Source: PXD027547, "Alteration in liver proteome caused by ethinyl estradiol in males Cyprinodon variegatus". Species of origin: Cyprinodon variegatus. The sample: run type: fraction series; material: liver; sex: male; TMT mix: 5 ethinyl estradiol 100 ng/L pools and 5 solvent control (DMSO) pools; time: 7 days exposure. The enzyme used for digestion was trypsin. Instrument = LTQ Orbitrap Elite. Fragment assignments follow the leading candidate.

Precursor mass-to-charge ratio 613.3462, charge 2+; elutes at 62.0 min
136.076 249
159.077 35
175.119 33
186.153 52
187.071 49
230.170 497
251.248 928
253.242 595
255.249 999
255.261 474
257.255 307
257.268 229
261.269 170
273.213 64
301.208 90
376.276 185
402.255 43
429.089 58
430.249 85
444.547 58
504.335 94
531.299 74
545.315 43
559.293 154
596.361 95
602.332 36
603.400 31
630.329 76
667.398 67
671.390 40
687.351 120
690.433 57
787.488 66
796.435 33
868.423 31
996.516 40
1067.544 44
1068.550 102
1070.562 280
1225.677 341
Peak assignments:
m/z 376.276: y1 +K(+229.16)
m/z 596.361: y3 +GY
m/z 667.398: y4 +A
m/z 796.435: y5 +E
m/z 301.208: b1 +(+229.16)-A
m/z 430.249: b2 +E
m/z 559.293: b3 +E
m/z 630.329: b4 +A
m/z 687.351: b5 +G
m/z 273.213: a1
m/z 402.255: a2
m/z 531.299: a3
m/z 602.332: a4
m/z 1225.677: prec
m/z 136.076: immonium Y
m/z 230.170: cleaved tag
Best hit: (+229.16)-AEEAGYK(+229.16)
Confidence: almost certain, 99%
Other candidates: none
PTMs: a TMT 6/10/11-plex tag on the N-terminus and a TMT 6/10/11-plex tag on K7; Elemental formula: C49[13C]8H90N10[15N]2O17; Calculated monoisotopic mass: 1224.6756 Da; Error: +1.8 ppm; Share of listed intensity explained: 31%; Backbone bonds with an ion: 6 of 6; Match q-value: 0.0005; Neutral mass: 1224.678 Da; Order not shown by the fragments: none